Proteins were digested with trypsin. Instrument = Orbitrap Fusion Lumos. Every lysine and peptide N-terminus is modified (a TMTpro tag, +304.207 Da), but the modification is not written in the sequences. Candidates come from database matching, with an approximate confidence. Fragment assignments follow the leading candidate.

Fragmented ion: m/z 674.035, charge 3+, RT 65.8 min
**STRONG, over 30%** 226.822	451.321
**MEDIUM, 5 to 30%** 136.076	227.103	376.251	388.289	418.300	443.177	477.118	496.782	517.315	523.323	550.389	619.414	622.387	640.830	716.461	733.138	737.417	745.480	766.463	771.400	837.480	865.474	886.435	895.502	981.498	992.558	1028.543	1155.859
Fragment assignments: immonium Y (136.08), int PE (227.10), b1 (376.25), int PETD (443.18), y1 (451.32), y6^2+ (496.78), b2 (523.32), y2 (550.39), b3 (622.39), b4 (737.42), y4 (766.46), a5 (837.48), b5 (865.47), y5 (895.50), y6 (992.56), b6 (1028.54)
Rank 1: AFVDQYPETDVK [99%]
Modifications: only the fixed ones
Intensity explained: 56%
Bonds covered: 10 of 11
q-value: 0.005
Organism: Bdellovibrio bacteriovorus
Observed mass: 2019.083 Da
Specificity: one end was not made by the enzyme